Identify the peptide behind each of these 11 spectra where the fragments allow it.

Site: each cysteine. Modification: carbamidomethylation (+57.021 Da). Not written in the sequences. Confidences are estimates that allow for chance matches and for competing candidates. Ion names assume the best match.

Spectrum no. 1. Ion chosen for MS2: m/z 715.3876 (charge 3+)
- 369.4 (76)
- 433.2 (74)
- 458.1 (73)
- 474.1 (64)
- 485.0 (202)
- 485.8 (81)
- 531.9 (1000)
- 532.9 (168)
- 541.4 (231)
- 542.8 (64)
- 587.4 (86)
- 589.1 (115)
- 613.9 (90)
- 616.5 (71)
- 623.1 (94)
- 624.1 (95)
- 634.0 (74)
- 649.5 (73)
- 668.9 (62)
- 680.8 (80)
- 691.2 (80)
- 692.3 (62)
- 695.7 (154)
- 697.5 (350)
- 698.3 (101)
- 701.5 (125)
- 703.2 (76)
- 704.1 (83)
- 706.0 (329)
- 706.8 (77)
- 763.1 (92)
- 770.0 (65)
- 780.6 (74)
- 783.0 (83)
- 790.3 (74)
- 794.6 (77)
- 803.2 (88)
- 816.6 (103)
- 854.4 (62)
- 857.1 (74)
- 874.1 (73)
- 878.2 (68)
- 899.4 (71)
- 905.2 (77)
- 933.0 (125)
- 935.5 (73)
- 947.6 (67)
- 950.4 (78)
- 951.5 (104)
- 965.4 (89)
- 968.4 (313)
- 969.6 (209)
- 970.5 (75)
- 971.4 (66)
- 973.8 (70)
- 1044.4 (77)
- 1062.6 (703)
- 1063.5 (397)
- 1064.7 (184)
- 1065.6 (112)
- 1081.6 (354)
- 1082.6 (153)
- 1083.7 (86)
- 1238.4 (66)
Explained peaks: 965.4 (y8); 1062.6 (y9); 531.9 (y9²⁺); 624.1 (y11²⁺); 680.8 (y12²⁺); 935.5 (y17²⁺); 968.4 (b10); 485.0 (b10²⁺); 1081.6 (b11); 947.6 (y8-H2O); 1044.4 (y9-H2O); 541.4 (b11²⁺ or b6-NH3); 1063.5 (y9+i); 1082.6 (b11+i)
Assignment: TDGGLNLLLALPPAQM[+15.9949]DLFK isolated at M+1 (strong, 90%)

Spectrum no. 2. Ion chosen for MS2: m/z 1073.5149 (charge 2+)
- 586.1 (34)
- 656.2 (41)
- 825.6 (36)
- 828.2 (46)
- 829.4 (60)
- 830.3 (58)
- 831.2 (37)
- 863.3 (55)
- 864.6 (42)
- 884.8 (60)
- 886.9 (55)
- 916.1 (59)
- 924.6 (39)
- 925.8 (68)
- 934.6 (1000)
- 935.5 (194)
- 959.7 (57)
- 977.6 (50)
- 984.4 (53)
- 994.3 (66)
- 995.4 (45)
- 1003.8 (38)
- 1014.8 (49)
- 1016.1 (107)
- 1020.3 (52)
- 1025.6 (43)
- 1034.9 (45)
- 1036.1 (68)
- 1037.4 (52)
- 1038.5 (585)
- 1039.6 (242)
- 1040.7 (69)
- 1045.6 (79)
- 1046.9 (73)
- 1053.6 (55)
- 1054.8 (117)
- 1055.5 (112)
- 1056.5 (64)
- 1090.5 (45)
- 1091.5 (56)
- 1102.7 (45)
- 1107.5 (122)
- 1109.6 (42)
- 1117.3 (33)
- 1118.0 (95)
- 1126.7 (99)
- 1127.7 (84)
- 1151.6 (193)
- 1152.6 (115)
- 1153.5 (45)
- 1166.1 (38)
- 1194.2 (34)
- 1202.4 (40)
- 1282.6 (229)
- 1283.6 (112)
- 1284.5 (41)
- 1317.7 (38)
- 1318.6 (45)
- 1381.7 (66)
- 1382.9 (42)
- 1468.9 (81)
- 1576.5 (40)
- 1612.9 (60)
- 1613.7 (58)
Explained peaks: 656.2 (y6); 828.2 (y8); 1038.5 (y10); 1151.6 (y11); 1282.6 (y12); 1381.7 (y13); 1468.9 (y14); 1612.9 (y16); 934.6 (y19²⁺); 1016.1 (y20²⁺); 863.3 (b9); 994.3 (b10); 1107.5 (b11); 1317.7 (b13); 1090.5 (b11-NH3); 995.4 (b10+i); 1039.6 (y10+i); 1152.6 (y11+i); 1283.6 (y12+i); 1382.9 (y13+i); 1613.7 (y16+i)
Assignment: NYPSAGSSVMLPLTASDGYSK isolated at M+1 (very strong, 99%)

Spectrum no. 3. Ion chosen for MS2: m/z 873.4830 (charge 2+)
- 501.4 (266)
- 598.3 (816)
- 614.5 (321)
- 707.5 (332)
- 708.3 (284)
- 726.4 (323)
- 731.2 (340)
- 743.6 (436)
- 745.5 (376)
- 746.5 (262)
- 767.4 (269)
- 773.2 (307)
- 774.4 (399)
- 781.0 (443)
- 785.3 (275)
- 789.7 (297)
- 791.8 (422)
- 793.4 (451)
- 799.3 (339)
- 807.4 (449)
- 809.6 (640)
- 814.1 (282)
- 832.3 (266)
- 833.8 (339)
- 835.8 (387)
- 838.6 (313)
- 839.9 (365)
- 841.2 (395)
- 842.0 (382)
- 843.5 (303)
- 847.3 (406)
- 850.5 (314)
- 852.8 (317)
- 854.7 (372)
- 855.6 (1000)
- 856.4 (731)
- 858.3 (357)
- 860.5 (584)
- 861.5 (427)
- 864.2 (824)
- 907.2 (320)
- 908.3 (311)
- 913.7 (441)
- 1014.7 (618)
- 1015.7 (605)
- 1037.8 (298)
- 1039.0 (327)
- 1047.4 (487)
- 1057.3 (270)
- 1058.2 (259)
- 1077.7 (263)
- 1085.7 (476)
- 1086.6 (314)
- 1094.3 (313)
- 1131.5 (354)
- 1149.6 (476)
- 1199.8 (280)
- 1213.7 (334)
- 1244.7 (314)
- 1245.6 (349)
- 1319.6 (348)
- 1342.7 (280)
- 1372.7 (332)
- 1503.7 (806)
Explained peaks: 501.4 (y4); 614.5 (y5); 913.7 (y8); 1014.7 (y9); 1085.7 (y10); 1213.7 (y11); 1342.7 (y12); 745.5 (y13²⁺); 781.0 (y14²⁺); 731.2 (b7); 832.3 (b8); 1131.5 (b11); 1244.7 (b12); 1372.7 (b13); 864.2 (precursor-H2O²⁺); 1086.6 (y10+i)
Assignment: AIAM[+15.9949]EQATDALIQLIK isolated at M+1 (very strong, 99%)

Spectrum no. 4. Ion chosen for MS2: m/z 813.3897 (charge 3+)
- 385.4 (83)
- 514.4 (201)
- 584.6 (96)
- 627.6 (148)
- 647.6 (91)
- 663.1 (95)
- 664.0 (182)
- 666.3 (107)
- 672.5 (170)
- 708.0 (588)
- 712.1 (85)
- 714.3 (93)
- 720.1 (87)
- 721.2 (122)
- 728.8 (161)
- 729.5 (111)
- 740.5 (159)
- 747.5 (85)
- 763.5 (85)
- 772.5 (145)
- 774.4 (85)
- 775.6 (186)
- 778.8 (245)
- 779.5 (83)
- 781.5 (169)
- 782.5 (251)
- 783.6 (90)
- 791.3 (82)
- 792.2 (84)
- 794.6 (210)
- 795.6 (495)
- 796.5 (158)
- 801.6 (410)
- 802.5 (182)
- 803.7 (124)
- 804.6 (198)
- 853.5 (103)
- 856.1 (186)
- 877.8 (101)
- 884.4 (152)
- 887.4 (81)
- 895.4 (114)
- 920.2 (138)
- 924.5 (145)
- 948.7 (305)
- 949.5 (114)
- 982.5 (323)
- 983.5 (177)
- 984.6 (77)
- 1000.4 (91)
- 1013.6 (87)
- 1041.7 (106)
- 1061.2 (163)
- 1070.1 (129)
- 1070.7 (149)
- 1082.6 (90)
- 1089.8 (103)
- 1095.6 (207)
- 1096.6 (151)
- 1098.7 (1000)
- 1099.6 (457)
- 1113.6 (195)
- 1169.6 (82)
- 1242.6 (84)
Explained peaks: no assignments
Assignment: unidentified

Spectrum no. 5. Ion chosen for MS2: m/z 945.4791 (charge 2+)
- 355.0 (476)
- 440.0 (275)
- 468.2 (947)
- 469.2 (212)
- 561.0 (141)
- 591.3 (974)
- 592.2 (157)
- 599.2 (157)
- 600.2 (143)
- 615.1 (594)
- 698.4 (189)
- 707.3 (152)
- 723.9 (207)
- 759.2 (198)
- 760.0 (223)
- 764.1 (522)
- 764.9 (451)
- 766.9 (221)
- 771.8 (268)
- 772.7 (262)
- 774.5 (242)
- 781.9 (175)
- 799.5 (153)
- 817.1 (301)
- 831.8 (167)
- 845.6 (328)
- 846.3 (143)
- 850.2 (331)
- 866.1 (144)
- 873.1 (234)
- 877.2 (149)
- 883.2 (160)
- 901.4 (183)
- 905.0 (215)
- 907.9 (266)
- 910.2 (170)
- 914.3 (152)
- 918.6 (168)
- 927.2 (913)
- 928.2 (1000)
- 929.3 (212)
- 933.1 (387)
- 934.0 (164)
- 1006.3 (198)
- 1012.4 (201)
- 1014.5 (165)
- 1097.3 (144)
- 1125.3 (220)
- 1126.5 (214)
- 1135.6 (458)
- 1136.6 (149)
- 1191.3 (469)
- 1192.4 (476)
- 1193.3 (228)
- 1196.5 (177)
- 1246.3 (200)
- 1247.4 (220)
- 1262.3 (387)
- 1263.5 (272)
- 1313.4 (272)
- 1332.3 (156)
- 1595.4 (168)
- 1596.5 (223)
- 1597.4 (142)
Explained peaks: 707.3 (y6); 764.1 (y7); 877.2 (y8); 1006.3 (y9); 1135.6 (y10); 1192.4 (y11); 781.9 (y15²⁺); 846.3 (y16²⁺); 698.4 (b7); 1596.5 (b16); 866.1 (b9-H2O); 599.2 (a6); 1136.6 (y10+i); 1193.3 (y11+i); 1597.4 (b16+i)
Assignment: VVEEGLAGQ[+0.9840]ELGDQAVFK (strong, 95%)

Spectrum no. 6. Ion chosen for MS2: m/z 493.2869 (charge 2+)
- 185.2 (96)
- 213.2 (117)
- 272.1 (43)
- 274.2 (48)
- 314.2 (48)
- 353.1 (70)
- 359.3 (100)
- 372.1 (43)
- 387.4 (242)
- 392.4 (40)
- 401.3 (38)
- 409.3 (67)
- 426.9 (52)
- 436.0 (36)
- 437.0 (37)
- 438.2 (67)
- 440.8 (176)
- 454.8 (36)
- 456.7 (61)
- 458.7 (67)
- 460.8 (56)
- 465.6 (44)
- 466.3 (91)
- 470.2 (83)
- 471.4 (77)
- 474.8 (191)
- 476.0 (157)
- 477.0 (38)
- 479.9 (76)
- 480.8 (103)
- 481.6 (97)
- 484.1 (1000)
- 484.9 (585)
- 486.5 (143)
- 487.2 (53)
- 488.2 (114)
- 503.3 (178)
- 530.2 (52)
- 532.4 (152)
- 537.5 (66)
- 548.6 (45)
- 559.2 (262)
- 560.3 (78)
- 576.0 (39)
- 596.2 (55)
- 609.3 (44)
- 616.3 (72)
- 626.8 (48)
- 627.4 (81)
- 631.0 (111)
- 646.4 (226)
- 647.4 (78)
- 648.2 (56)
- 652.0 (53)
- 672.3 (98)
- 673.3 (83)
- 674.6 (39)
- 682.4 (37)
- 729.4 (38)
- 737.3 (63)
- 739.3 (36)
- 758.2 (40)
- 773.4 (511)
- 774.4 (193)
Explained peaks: 272.1 (y2); 185.2 (b2); 503.3 (b5); 616.3 (b6); 314.2 (b3-H2O); 484.1 (precursor-H2O²⁺)
Assignment: ALFGNIPPR isolated at M+1 (moderate, 65%); anything else (very weak, 35%)

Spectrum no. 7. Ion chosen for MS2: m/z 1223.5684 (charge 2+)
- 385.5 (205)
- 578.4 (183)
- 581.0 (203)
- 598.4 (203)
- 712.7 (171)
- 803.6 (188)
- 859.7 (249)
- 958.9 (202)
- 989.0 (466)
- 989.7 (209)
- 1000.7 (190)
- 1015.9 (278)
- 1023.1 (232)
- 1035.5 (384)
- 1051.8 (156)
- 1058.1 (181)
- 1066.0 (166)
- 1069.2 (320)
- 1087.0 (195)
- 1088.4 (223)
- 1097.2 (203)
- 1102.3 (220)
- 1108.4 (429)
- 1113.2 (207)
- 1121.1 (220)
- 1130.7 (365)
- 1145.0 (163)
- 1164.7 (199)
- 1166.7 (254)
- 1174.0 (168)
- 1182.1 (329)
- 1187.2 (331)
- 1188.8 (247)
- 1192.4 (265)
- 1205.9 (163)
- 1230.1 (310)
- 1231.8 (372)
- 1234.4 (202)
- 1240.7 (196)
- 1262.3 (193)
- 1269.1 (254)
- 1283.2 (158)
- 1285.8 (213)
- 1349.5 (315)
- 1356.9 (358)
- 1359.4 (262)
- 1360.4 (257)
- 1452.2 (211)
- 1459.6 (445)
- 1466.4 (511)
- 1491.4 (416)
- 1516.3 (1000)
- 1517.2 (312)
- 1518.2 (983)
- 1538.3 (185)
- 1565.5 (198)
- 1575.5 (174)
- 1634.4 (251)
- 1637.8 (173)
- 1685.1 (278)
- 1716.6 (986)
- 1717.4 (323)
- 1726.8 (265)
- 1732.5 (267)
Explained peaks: 1069.2 (y9); 1459.6 (y12); 1516.3 (y13); 1716.6 (y15); 1066.0 (y19²⁺); 1359.4 (b13-NH3); 1360.4 (b13-NH3+i); 1517.2 (y13+i); 1717.4 (y15+i)
Assignment: QEGVSDISIGFQDNQM[+15.9949]EGSFIK isolated at M+1 (weak, 45%); anything else (weak, 55%)

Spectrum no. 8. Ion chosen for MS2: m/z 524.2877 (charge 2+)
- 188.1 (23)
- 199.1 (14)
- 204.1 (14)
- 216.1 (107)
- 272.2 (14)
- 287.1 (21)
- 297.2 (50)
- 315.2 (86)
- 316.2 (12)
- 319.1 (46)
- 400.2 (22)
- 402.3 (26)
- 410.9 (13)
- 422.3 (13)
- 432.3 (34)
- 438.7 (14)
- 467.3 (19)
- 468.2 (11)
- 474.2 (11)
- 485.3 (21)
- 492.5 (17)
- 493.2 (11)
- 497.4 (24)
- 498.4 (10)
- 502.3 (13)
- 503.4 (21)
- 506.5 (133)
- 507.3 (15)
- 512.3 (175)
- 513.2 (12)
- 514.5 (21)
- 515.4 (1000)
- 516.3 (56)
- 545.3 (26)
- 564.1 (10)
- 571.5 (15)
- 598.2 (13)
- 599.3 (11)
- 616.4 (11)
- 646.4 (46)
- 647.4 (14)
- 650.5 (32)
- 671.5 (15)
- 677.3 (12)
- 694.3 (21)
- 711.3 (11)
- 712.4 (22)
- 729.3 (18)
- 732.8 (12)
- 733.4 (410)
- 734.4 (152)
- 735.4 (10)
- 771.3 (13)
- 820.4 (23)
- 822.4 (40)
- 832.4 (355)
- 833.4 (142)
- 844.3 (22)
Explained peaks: 319.1 (y3); 432.3 (y4); 545.3 (y5); 646.4 (y6); 733.4 (y7); 832.4 (y8); 216.1 (b2); 315.2 (b3); 402.3 (b4); 844.3 (b8); 297.2 (b3-H2O); 485.3 (b5-H2O); 712.4 (b7-NH3); 188.1 (a2); 287.1 (a3); 515.4 (precursor-H2O²⁺); 647.4 (y6+i); 734.4 (y7+i); 833.4 (y8+i)
Assignment: NTVSTLLN[+0.9840]GK (very strong, 99%)

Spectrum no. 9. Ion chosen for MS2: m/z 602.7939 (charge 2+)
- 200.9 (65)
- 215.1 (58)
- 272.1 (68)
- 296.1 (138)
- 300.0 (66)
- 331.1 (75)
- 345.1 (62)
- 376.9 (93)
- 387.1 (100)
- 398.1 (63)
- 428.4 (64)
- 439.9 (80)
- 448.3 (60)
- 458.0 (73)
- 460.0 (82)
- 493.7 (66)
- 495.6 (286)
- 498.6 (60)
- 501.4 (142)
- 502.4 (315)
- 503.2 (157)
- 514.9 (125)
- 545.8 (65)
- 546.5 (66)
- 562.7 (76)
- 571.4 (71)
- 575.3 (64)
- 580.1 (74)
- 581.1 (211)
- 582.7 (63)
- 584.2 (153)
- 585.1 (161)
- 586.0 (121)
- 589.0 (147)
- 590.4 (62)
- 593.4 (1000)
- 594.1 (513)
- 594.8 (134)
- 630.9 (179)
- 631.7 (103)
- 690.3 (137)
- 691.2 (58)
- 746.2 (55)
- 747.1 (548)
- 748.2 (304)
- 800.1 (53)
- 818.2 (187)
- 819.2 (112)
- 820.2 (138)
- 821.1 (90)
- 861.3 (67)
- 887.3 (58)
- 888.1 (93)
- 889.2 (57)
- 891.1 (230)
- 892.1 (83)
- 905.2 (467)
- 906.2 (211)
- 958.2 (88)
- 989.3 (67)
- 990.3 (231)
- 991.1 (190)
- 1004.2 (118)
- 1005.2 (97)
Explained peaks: 345.1 (y3); 460.0 (y4); 589.0 (y5); 747.1 (y7); 818.2 (y8); 905.2 (y9); 1004.2 (y10); 502.4 (y10²⁺); 200.9 (b2); 300.0 (b3); 387.1 (b4); 458.0 (b5); 800.1 (y8-H2O); 887.3 (y9-H2O); 272.1 (a3); 593.4 (precursor-H2O²⁺); 748.2 (y7+i); 819.2 (y8+i); 906.2 (y9+i)
Assignment: AEVSAGTEN[+0.9840]GIR (strong, 95%)

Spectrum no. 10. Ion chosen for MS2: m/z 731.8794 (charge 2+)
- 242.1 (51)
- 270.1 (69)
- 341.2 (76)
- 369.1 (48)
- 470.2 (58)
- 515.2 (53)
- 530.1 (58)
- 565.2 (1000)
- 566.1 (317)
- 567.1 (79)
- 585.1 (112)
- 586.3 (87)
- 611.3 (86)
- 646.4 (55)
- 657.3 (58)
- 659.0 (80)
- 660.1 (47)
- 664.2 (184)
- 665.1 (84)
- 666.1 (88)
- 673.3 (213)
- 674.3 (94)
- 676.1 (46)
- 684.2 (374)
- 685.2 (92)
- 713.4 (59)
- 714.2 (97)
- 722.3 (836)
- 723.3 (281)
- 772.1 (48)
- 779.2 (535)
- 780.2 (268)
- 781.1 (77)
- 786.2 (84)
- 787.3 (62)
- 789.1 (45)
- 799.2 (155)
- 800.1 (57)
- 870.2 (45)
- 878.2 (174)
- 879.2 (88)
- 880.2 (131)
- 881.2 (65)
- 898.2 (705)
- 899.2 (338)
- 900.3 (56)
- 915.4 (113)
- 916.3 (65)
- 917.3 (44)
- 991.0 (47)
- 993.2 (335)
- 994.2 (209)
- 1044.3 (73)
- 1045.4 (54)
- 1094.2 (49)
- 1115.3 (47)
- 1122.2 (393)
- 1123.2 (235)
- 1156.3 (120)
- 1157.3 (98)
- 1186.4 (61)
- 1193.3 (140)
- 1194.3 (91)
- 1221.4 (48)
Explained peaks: 270.1 (y3); 369.1 (y4); 565.2 (y6); 664.2 (y7); 779.2 (y8); 878.2 (y9); 993.2 (y10); 1122.2 (y11); 1221.4 (y12); 611.3 (y12²⁺); 242.1 (b3); 470.2 (b5); 585.1 (b6); 684.2 (b7); 799.2 (b8); 898.2 (b9); 1094.2 (b11); 1193.3 (b12); 666.1 (b7-H2O); 880.2 (b9-H2O); 870.2 (a9); 566.1 (y6+i); 665.1 (y7+i); 685.2 (b7+i); 780.2 (y8+i); 800.1 (b8+i); 879.2 (y9+i); 881.2 (b9-H2O+i); 899.2 (b9+i); 994.2 (y10+i); 1123.2 (y11+i); 1194.3 (b12+i)
Assignment: GLAVEDVDVPVVGGH (very strong, 99%)

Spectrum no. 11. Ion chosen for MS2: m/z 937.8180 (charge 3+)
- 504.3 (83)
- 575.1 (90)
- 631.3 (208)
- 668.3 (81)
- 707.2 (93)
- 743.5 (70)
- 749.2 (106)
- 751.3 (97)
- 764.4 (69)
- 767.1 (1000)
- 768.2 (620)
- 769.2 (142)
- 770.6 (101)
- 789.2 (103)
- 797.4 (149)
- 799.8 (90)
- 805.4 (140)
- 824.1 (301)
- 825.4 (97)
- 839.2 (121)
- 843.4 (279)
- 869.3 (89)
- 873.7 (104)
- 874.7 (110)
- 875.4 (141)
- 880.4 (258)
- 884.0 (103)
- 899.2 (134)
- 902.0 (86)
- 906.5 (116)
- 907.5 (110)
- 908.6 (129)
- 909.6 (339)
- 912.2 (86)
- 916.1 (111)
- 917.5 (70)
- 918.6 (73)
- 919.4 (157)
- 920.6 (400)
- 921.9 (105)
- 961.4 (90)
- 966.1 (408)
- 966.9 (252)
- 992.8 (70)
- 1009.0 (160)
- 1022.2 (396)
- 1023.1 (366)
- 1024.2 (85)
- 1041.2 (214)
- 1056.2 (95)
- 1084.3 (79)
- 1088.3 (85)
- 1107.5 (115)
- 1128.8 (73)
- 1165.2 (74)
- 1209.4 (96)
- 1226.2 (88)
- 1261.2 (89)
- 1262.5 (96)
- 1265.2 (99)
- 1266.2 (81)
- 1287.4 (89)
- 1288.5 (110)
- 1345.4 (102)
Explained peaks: 767.1 (y8); 880.4 (y9); 824.1 (y16²⁺); 1088.3 (y22²⁺); 707.2 (b7); 909.6 (b18²⁺); 966.1 (b19²⁺); 1022.2 (b20²⁺); 764.4 (y15-H2O²⁺); 768.2 (y8+i)
Assignment: NSGIYTAAEGAETPVWVALLPPNGPTGK isolated at M+1 (strong, 90%)

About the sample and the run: The sample analysed here came from Ceratopteris richardii. Digestion protease: trypsin. Instrument of acquisition: Orbitrap Fusion. Fragment masses are of low resolution, good to about 0.5 m/z.